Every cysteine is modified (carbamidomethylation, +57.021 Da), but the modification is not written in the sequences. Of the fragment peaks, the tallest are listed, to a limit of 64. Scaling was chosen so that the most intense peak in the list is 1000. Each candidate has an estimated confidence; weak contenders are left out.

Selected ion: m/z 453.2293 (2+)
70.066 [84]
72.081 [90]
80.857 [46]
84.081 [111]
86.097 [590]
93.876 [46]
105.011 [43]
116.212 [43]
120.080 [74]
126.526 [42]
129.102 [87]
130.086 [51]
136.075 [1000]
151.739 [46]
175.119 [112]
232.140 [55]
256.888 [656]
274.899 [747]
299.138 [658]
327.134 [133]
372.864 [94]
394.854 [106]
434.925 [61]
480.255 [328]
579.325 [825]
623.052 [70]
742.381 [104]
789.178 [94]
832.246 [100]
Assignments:
- 175.119: y1 +R
- 232.140: y2 +G
- 480.255: y4 +FT
- 579.325: y5 +V
- 742.381: y6 +Y
- 327.134: b2 +YY
- 299.138: a2
- 72.081: immonium V
- 120.080: immonium F
- 136.075: immonium Y
Possible peptides: {"YYVFTGR": "99%"}
Mods: none | Elemental formula: C44H60N10O11 | Theoretical neutral mass: 904.4443 Da | Precursor error: -0.3 ppm | Matched intensity: 52% | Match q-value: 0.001 | Observed mass: 904.444 Da

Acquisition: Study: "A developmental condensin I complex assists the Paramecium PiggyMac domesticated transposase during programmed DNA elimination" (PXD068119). Sample origin: Paramecium tetraurelia. The proteins underwent trypsin digestion. The instrument used was timsTOF Pro 2.